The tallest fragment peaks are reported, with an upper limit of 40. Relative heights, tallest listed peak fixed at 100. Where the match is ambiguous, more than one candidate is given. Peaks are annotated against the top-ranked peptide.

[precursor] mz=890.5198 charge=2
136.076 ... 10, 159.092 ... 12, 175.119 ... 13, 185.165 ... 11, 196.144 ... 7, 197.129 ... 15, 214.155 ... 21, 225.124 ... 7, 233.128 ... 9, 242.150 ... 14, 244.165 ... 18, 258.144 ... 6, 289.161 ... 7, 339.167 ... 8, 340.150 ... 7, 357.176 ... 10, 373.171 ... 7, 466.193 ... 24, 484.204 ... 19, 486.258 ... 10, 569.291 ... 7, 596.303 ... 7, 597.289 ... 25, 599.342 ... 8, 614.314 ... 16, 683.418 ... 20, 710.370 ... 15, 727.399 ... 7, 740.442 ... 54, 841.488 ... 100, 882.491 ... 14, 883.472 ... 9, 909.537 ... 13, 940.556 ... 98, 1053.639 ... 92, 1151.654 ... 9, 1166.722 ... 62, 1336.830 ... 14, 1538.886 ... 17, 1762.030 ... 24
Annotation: 175.119 y1 | 214.155 a2 | 225.124 b2-17 | 242.150 b2 | 258.144 int(SGL) | 289.161 y2 | 339.167 b3-18 | 340.150 b3-17 | 357.176 b3 | 373.171 int(LDSG) | 484.204 b5-17 | 596.303 b6-18 | 597.289 b6-17 | 614.314 b6 | 683.418 y6 | 710.370 b7-17 | 727.399 b7 | 740.442 y7 | 841.488 y8 | 940.556 y9 | 1053.639 y10 | 1166.722 y11 | 1336.830 y13 | 1538.886 y15
Rank 1: QLDSGLLLVTGPLAINR - 99%
Modifications: none | Molecular formula: C79H138N22O24 | Calculated mass: 1779.0254 Da | Precursor mass error: -0.2 ppm | Matched intensity: 76% | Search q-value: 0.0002 | Protein's organism: Danio rerio | Neutral mass: 1779.025 Da

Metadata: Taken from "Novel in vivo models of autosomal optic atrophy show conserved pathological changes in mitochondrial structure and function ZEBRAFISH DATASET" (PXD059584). Biological source: Danio rerio. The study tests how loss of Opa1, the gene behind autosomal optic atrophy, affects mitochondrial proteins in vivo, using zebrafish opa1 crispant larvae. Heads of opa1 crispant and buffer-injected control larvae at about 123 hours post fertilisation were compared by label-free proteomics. Experimental condition: material: larval heads. Digestion was done with trypsin. MS used: Q Exactive. Peaks come from MaxQuant's processed lists, in which most multiply charged fragments are given as 1+.